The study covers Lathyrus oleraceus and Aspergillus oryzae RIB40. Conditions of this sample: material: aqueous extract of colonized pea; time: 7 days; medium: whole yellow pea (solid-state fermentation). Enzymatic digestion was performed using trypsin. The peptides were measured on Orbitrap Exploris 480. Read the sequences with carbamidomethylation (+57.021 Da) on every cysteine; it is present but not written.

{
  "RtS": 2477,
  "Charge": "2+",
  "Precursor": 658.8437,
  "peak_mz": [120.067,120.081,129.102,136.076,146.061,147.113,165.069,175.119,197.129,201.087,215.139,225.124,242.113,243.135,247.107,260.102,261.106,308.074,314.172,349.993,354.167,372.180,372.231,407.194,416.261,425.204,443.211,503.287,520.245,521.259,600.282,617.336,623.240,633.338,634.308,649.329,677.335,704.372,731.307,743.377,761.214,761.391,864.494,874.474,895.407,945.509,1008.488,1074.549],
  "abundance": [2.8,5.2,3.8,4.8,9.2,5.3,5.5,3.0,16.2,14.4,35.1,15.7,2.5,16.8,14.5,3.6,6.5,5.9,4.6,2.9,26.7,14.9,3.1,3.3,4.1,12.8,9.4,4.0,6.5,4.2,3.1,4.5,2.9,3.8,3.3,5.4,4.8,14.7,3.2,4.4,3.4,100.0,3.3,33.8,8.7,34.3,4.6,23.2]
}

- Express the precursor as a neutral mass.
  The calculation (m/z − 1.00728) × 2 returns 1315.673 Da.

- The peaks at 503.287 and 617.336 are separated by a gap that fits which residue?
  Gap: 114.049 | Match: asparagine (N) | Residue mass: 114.043

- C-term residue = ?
  The residue is arginine (R).

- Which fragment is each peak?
  - y1 +R, 175.12
- y4 +GAL, 416.26
- y5 +S, 503.29
- y6 +N, 617.34
- y7 +S, 704.37
- y8 +G, 761.39
- y9 +L, 874.47
- y10 +A, 945.51
- y11 +E, 1074.55
- b2 +EI, 243.14
- b3 +E, 372.18
- b4 +A, 443.21
- y8-H2O, 743.38
- b2-H2O, 225.12
- b3-H2O, 354.17
- b4-H2O, 425.20
- a2, 215.14
- internal EA, 201.09
- internal IEA, 314.17

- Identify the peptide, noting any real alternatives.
  EIEALGSNSGALR
Conf.: confident

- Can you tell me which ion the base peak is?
  The peak at m/z 761.391 comes from y8, that is, the last 8 residues (GSNSGALR), charge 1+.